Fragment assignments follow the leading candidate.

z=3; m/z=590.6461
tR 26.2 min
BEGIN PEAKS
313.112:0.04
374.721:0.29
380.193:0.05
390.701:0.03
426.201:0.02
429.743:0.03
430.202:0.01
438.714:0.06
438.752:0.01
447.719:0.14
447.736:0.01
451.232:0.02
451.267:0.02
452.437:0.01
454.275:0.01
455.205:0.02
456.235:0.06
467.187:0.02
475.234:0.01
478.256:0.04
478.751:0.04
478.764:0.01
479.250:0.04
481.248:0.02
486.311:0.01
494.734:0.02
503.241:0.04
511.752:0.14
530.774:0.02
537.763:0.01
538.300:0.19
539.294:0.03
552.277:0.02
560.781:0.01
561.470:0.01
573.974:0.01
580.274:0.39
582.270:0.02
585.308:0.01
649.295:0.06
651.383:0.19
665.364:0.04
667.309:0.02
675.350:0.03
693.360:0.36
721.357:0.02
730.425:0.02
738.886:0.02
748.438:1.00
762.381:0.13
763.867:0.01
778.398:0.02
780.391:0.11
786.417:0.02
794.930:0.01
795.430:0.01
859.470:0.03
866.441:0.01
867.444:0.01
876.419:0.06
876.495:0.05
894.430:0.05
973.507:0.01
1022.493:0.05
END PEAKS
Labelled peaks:
m/z 451.267: y3
m/z 538.300: y4
m/z 651.383: y5
m/z 748.438: y6
m/z 374.721: y6++
m/z 876.495: y7
m/z 438.752: y7++
m/z 539.294: y9++
m/z 380.193: b3
m/z 451.232: b4
m/z 580.274: b5
m/z 693.360: b6
m/z 780.391: b7
m/z 390.701: b7++
m/z 894.430: b8
m/z 447.719: b8++
m/z 1022.493: b9
m/z 511.752: b9++
m/z 794.930: b14++
m/z 730.425: y6-H2O
m/z 859.470: y7-NH3
m/z 429.743: y7-H2O++
m/z 973.507: y8-NH3
m/z 530.774: y9-NH3++
m/z 675.350: b6-H2O
m/z 762.381: b7-H2O
m/z 876.419: b8-H2O
m/z 438.714: b8-H2O++
m/z 503.241: b9-NH3++
m/z 786.417: b14-NH3++
m/z 552.277: a5
m/z 665.364: a6
m/z 866.441: a8
m/z 454.275: int PLSR
m/z 467.187: int HEAE
m/z 795.430: b14++ 13C
m/z 867.444: a8 13C
Rank 1: IHEAEISNQPLSRLY (99%)
Elemental formula: C78H124N22O25
Calculated monoisotopic mass: 1768.9108 Da
Mass error: +3.2 ppm
Source protein: CUB and zona pellucida-like domain-containing protein 1 (Cuzd1, P70412)
Measured neutral mass: 1768.916 Da
Order not fixed by the main ion series: I1-E3, R13-L14

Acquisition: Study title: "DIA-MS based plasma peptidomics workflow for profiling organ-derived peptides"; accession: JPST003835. Taxon: Mus musculus. Experimental condition: material: pancreas; extract: endogenous peptide extract. The experiment did not involve protease digestion of the sample. Measured on timsTOF HT.